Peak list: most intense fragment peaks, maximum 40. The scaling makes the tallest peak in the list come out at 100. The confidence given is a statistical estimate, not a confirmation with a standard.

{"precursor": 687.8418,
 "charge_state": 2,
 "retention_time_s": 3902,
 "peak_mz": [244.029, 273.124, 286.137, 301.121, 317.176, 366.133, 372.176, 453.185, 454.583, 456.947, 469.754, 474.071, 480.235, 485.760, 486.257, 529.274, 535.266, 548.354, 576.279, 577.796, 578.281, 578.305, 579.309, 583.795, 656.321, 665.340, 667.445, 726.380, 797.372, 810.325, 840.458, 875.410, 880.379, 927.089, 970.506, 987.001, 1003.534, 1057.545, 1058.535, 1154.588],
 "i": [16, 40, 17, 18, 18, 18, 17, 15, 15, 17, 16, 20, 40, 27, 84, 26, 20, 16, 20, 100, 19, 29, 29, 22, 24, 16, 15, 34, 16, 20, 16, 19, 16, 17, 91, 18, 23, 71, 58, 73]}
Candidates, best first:
* [Carbamidomethyl]-YPSPFFVFGEK (prob. 0.80)
Observed mass: 1373.669 Da
Fragment matches:
579.309  y5
726.380  y6
970.506  y8
485.760  y8^2
1057.545  y9
529.274  y9^2
1154.588  y10
577.796  y10^2
576.279  internal PSPFF

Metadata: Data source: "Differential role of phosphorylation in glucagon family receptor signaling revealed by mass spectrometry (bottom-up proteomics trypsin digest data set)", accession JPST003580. The sample derives from Homo sapiens. Sample conditions: strain: FreeStyle 293-F; material: cells; treatment: biotinylated GCGR antagonist; dose: 1 µM; time: 10 min. Enzyme used for proteolysis: trypsin.